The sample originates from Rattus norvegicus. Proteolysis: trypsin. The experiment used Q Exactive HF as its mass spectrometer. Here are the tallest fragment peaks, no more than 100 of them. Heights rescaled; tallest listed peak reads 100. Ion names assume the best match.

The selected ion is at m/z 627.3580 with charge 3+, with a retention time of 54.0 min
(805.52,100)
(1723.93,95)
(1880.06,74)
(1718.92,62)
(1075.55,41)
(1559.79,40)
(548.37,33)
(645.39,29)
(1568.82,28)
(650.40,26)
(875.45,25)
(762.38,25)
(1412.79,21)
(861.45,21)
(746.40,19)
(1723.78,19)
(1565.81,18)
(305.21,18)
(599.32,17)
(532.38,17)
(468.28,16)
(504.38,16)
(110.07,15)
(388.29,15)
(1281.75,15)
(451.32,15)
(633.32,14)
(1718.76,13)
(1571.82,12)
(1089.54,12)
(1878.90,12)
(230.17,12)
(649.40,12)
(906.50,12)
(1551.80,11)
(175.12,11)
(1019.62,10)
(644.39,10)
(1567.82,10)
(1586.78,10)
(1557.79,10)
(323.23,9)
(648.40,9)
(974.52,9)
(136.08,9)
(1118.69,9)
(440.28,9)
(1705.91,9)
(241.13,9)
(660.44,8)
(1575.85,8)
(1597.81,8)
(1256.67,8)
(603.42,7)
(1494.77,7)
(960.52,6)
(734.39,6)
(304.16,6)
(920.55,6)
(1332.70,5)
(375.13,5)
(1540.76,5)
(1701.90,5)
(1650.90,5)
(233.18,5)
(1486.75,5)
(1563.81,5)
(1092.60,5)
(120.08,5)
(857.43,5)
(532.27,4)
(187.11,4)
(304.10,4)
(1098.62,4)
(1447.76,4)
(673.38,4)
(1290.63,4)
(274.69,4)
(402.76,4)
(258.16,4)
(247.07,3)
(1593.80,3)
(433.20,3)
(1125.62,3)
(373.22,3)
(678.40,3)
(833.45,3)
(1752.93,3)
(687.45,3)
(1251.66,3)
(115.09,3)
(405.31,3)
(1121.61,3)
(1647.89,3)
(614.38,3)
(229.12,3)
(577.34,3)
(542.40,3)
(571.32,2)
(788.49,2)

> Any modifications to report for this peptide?
Yes, it bears a TMTpro tag on the N-terminus and a TMTpro tag on K10.

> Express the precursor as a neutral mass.
1879.052 Da, where the mass equals 3 times (m/z − 1.00728).

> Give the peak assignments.
451.32 (y1 +K(tmtpro)), 548.37 (y2 +P), 274.69 (y2^2), 805.52 (y4 +TR), 920.55 (y5 +D), 1019.62 (y6 +V), 1118.69 (y7 +V), 1281.75 (y8 +Y), 1412.79 (y9 +M), 468.28 (b1 +(tmtpro)-Y), 599.32 (b2 +M), 762.38 (b3 +Y), 861.45 (b4 +V), 960.52 (b5 +V), 1075.55 (b6 +D), 1332.70 (b8 +TR), 687.45 (y3-17), 788.49 (y4-17), 440.28 (a1), 571.32 (a2), 734.39 (a3), 833.45 (a4), 1880.06 (parent), 136.08 (imm(Y)), 305.21 (cleaved tag)

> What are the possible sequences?
(tmtpro)-YMYVVDTRPK(tmtpro) - almost certain

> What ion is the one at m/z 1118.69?
The ion y7 gives the peak at m/z 1118.69; it corresponds to the last 7 residues (VVDTRPK), charge 1+.